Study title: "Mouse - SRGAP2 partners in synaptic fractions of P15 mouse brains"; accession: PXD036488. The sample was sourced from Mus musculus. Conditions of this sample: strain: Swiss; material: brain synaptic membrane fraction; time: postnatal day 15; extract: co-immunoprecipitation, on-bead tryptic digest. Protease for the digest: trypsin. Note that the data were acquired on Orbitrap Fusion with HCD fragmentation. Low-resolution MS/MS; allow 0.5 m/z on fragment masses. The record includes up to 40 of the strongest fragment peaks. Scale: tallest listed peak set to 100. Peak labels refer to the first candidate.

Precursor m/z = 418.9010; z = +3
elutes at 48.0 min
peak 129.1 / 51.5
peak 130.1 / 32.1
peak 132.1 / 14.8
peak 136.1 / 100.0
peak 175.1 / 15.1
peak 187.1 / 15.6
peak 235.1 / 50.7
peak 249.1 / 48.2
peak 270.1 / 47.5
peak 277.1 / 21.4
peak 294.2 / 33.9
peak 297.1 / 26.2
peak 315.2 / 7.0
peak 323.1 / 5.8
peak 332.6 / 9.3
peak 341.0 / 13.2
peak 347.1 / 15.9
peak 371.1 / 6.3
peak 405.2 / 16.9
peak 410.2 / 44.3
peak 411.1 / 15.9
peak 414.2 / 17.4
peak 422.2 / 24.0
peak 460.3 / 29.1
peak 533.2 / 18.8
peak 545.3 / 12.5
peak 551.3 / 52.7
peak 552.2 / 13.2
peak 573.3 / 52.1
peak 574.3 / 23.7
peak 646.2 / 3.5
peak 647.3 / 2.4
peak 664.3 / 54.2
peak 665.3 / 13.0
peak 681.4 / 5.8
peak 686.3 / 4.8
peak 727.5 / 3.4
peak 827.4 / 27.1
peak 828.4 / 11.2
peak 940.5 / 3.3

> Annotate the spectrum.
{"y2": 294.2, "y3": 422.2, "y4": 551.3, "y5": 664.3, "y5++": 332.6, "y6": 827.4, "y6++": 414.2, "y7": 940.5, "b2": 315.2, "y1-H2O": 129.1, "y2-NH3": 277.1, "y4-H2O": 533.2, "b2-H2O": 297.1, "b3-H2O": 410.2, "b5-H2O": 686.3, "y3-NH3 or y6-H2O++": 405.2, "Y immonium": 136.1, "y4 isotope": 552.2, "y5 isotope": 665.3, "y6 isotope": 828.4}

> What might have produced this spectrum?
QWLYLEKFK [99%]

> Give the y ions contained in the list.
y2, y3, y4, y5, y6 and y7.

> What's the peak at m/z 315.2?
m/z 315.2 = b2; the first 2 residues (QW), charge 1+.